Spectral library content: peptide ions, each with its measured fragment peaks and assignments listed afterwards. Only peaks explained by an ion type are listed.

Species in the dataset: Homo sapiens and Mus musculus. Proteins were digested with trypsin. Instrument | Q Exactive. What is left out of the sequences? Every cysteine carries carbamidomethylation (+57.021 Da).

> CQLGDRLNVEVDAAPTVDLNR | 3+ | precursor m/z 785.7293
175.119[50] y1,229.118[45] int VE,
289.096[204] b2,402.181[73] b3,
402.246[115] y3,407.724[278] y7^2+,
479.232[126] b8^2+,517.271[74] y4,
528.766[106] b9^2+,593.288[192] b10^2+,
616.342[81] y5,691.328[55] b12-H2O^2+,
700.337[224] b12^2+,717.392[103] y6,
814.441[999] y7,885.479[197] y8,
956.515[155] y9,977.503[93] y18^2+,
1034.049[72] y19^2+,1056.526[102] b9,
1071.544[203] y10,1170.610[84] y11,
1185.567[119] b10,1399.662[55] b12,
1541.746[110] b14
Conf.: very high, 99%

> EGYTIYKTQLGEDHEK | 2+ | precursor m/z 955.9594
136.075[440] imm Y,292.165[156] int YK,
350.133[250] b3,413.213[526] y3,
433.170[737] b4-H2O,451.180[417] b4,
528.242[353] y4,546.253[380] b5-H2O,
564.267[170] b5,714.302[459] y6,
827.385[254] y7,882.902[164] b15^2+,
883.403[264] b15^2+ 13C,946.951[513] parent-H2O^2+,
947.452[999] parent-NH3^2+,1038.488[167] y9-H2O,
1056.492[811] y9,1184.584[541] y10,
1347.649[758] y11,1460.733[158] y12,
1461.736[164] y12 13C,1498.701[175] b13
Conf.: very high, 99%

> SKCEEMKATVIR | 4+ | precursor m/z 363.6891
102.055[137] imm E,104.053[75] imm M,
133.043[81] imm C(cam),158.092[52] y1-NH3,
175.119[507] y1,216.134[185] b2,
271.176[102] y2-NH3,288.202[999] y2,
344.227[52] y6^2+,376.164[64] b3,
387.270[210] y3,419.120[73] int CEE,
465.267[73] y8-H2O^2+,488.318[128] y4,
559.355[245] y5
Conf.: very high, 99%

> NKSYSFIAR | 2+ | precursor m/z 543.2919
84.081[288] imm K-NH3,86.097[260] imm L/I,
120.081[73] imm F,136.075[52] imm Y,
175.119[172] y1,225.135[72] b2-H2O,
226.118[373] b2-NH3,243.145[205] b2,
312.165[40] b3-H2O,313.149[53] b3-NH3,
330.177[96] b3,486.270[127] y8^2+,
506.309[60] y4,534.778[147] parent-NH3^2+,
593.340[164] y5,756.403[389] y6,
825.427[73] y7-H2O,843.435[999] y7
Conf.: very high, 99%

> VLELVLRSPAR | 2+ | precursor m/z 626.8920
102.055[180] imm E,175.119[999] y1,
185.165[431] a2,213.160[377] b2,
342.201[310] b3,430.242[188] y4,
455.288[154] b4,456.293[479] y8^2+,
682.395[305] y6-NH3,781.468[253] y7-NH3,
894.543[231] y8-NH3,1023.592[249] y9-NH3,
1078.664[261] b10
Conf.: very high, 99%